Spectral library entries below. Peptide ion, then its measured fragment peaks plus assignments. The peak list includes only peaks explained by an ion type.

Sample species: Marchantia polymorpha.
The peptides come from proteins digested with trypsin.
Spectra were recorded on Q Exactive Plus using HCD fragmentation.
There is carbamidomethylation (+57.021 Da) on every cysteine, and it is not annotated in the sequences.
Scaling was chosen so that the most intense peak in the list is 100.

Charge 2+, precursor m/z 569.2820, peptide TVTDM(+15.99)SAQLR
> 173.128,100 <a2>
> 937.440,41 <y8>
> 873.442,35 <y8-CH4SO>
> 201.123,30 <b2>
> 574.331,18 <y5>
> 175.119,15 <y1>
> 721.366,12 <y6>
> 836.394,12 <y7>
> 772.393,10 <y7-CH4SO>
> 657.366,10 <y6-CH4SO>
> 101.071,9 <immonium Q>
> 487.299,8 <y4>
> 469.224,8 <y8^2+>
> 560.273,6 <precursor-H2O^2+>
> 416.261,6 <y3>
> 361.187,5 <y6^2+>
> 288.203,5 <y2>
> 217.082,5 <internal TD>
> 460.218,4 <y8-H2O^2+>
> 418.698,4 <y7^2+>
> 189.087,4 <internal TD-CO>
> 437.226,3 <y8-CH4SO^2+>
Assignment confidence: 99%

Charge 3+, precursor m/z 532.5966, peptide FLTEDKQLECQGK
> 120.081,100 <immonium F>
> 233.164,59 <a2>
> 668.314,46 <y11^2+>
> 129.102,17 <y1-H2O>
> 553.267,16 <y9^2+>
> 734.346,16 <y6>
> 621.269,13 <y5>
> 261.158,12 <b2>
> 724.857,11 <y12^2+>
> 492.225,10 <y4>
> 862.410,10 <y7>
> 204.133,10 <y2>
> 659.799,9 <y11-NH3^2+>
> 203.102,7 <internal TE-CO>
> 244.129,6 <internal DK>
> 495.757,6 <y8^2+>
> 1105.510,6 <y9>
> 845.383,6 <y7-NH3>
> 231.096,6 <internal TE>
> 315.165,5 <y3-NH3>
> 844.401,5 <y7-H2O>
> 725.350,5 <b12^2+>
> 617.792,4 <y10^2+>
> 346.123,4 <internal TED>
> 147.112,4 <y1>
Assignment confidence: 99%

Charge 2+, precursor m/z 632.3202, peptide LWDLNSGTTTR
> 964.466,100 <y9>
> 736.356,43 <y7>
> 272.175,35 <a2>
> 415.197,32 <b3>
> 849.441,32 <y8>
> 300.170,28 <b2>
> 622.314,23 <y6>
> 535.282,16 <y5>
> 302.112,14 <internal WD>
> 159.091,13 <immonium W>
> 1150.543,9 <y10>
> 947.440,7 <y9-NH3>
> 175.118,6 <y1>
> 719.329,5 <y7-NH3>
> 946.448,4 <y9-H2O>
> 567.264,4 <y10-NH3^2+>
> 377.214,3 <y3>
> 832.416,3 <y8-NH3>
> 276.166,3 <y2>
> 478.260,2 <y4>
Assignment confidence: 99%